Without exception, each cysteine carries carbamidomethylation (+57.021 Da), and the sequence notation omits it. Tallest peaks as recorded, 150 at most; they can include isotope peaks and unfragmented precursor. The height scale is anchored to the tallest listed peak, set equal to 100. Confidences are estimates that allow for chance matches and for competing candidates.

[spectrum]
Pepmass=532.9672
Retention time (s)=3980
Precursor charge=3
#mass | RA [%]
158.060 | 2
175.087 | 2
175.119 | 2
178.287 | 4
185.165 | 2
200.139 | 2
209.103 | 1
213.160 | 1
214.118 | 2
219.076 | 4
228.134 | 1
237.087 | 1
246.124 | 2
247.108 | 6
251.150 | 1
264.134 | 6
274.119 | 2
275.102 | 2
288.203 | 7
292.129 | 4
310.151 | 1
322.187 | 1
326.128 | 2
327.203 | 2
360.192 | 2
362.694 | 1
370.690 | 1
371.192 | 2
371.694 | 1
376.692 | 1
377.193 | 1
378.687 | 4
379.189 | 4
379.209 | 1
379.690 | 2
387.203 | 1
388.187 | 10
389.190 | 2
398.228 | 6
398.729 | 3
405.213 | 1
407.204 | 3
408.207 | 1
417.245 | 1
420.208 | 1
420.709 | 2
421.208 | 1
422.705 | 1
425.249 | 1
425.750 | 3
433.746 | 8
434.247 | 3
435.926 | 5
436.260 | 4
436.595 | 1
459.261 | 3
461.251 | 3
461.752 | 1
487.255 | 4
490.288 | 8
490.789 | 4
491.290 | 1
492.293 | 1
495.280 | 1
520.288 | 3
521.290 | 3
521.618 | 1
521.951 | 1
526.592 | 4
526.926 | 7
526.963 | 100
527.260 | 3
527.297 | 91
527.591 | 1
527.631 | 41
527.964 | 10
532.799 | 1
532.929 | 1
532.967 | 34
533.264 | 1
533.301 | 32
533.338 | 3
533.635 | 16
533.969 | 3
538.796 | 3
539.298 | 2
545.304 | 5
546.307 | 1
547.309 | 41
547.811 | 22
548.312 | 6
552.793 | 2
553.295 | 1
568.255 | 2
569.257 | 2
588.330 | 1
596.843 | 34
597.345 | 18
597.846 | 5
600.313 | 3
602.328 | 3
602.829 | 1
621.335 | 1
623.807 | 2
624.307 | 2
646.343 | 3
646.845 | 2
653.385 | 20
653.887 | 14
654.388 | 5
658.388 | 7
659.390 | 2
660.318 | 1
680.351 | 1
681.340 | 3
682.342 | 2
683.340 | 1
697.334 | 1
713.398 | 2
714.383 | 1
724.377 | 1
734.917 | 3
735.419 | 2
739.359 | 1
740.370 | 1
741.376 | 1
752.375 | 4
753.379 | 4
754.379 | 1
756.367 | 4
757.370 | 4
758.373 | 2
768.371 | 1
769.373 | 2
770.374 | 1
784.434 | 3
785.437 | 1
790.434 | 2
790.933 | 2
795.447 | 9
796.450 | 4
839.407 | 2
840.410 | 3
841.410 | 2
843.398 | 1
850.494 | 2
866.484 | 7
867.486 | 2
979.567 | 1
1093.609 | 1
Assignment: QYLVNLAHLQEIR
ID confidence: confident
Theoretical neutral mass: 1595.8784 Da
Precursor mass error: +0.9 ppm
Backbone bonds with an ion: 12 of 12
Protein: Transcriptional regulatory protein BtsR (btsR, P0DUE6)
Residues: 194-206
Protein's organism: Escherichia coli
Observed mass: 1595.880 Da
Order not shown by the fragments: none
Peak labels: 175.119 y_1 | 185.165 int(LV-CO) | 200.139 int(NL-CO) | 209.103 int(AH) | 213.160 int(LV) | 214.118 int(VN) | 228.134 int(NL) | 251.150 int(HL) | 264.134 a_2 | 274.119 b_2-H2O | 275.102 b_2-NH3 | 288.203 y_2 | 292.129 b_2 | 322.187 int(LAH) | 327.203 int(LVN) | 371.192 int(LQE) | 379.209 int(HLQ) | 387.203 b_3-H2O | 388.187 b_3-NH3 | 389.190 b_3-NH3 iso1 | 398.228 y_6++ | 398.729 y_6++ iso1 | 405.213 b_3 | 417.245 y_3 | 433.746 y_7++ | 434.247 y_7++ iso1 | 435.926 y_11+++ | 436.260 y_11+++ iso1 | 436.595 y_11+++ iso2 | 461.251 b_8-H2O++ | 461.752 b_8-H2O++ iso1 | 487.255 b_4-NH3 | 490.288 y_8++ | 490.789 y_8++ iso1 | 491.290 y_8++ iso2 | 526.963 parent-H2O+++ | 527.297 y_4-H2O | 532.967 parent+++ | 533.301 parent+++ iso1 | 533.635 parent+++ iso2 | 533.969 parent+++ iso3 | 538.796 y_9-NH3++ | 539.298 y_9-NH3++ iso1 | 545.304 y_4 | 546.307 y_4 iso1 | 547.309 y_9++ | 547.811 y_9++ iso1 | 548.312 y_9++ iso2 | 588.330 y_10-NH3++ | 596.843 y_10++ | 597.345 y_10++ iso1 | 597.846 y_10++ iso2 | 600.313 b_5-H2O | 646.343 b_11-H2O++ | 646.845 b_11-H2O++ iso1 | 653.385 y_11++ | 653.887 y_11++ iso1 | 654.388 y_11++ iso2 | 658.388 y_5 | 659.390 y_5 iso1 | 713.398 b_6-H2O | 714.383 b_6-NH3 | 734.917 y_12++ | 735.419 y_12++ iso1 | 784.434 b_7-H2O | 785.437 b_7-H2O iso1 | 795.447 y_6 | 796.450 y_6 iso1 | 866.484 y_7 | 867.486 y_7 iso1 | 979.567 y_8 | 1093.609 y_9

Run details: The analysed material came from Escherichia coli. Recorded for this sample: fraction: peptide SEC fraction 11. Protease: trypsin. MS used: Orbitrap Fusion Lumos.